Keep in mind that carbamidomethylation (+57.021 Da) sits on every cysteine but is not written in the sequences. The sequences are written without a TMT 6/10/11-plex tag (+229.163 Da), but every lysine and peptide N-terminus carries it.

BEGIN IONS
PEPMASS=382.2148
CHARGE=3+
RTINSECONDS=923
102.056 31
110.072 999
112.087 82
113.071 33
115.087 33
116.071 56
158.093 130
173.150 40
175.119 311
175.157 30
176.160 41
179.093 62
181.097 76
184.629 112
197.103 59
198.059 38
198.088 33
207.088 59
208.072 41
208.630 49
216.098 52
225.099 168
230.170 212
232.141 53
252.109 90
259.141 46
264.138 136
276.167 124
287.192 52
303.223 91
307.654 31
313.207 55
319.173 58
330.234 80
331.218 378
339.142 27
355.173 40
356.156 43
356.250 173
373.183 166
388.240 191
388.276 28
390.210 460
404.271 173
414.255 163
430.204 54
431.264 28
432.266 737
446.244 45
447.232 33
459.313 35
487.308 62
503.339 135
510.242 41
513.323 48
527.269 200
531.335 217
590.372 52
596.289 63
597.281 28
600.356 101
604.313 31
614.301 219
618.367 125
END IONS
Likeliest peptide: TTVSHNTR
Match probability: 0.99
Modifications: only the fixed ones
Molecular formula: C44[13C]4H82N15[15N]O16
Explained intensity: 77%
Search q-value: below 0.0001
Precursor neutral mass: 1143.623 Da
Identified fragments: {"immonium H": 110.072, "immonium R-NH3": 112.087, "y1-NH3": 158.093, "y1": 175.119, "int. SH-CO": 197.103, "int. NT-H2O": 198.088, "int. SH-H2O": 207.088, "int. NT": 216.098, "int. SH": 225.099, "intact tag": 230.170, "int. HN": 252.109, "y2-NH3": 259.141, "y4 2+": 264.138, "y2": 276.167, "a1": 303.223, "y5 2+": 307.654, "b1": 331.218, "int. SHN": 339.142, "y3-NH3": 373.183, "y3": 390.210, "a2": 404.271, "b2-H2O": 414.255, "b2": 432.266, "a3": 503.339, "y4-NH3": 510.242, "b3-H2O": 513.323, "y4": 527.269, "b3": 531.335, "a4": 590.372, "y5-H2O": 596.289, "b4-H2O": 600.356, "y5": 614.301, "b4": 618.367}

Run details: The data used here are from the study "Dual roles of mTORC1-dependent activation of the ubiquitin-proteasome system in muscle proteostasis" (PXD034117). Species of origin: Mus musculus. Proteomics of mouse muscle with chronic mTORC1 stimulation through muscle-specific Tsc1 deletion, with or without PKB/Akt stimulation, compared with controls. The study tests how mTORC1 drives ubiquitin-proteasome system stimulation and muscle atrophy. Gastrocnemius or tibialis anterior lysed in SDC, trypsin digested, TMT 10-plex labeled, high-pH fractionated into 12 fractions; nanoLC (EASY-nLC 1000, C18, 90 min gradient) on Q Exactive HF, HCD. Conditions of this sample: material: skeletal muscle. Digestion enzyme: trypsin. For these measurements the instrument was Q Exactive HF.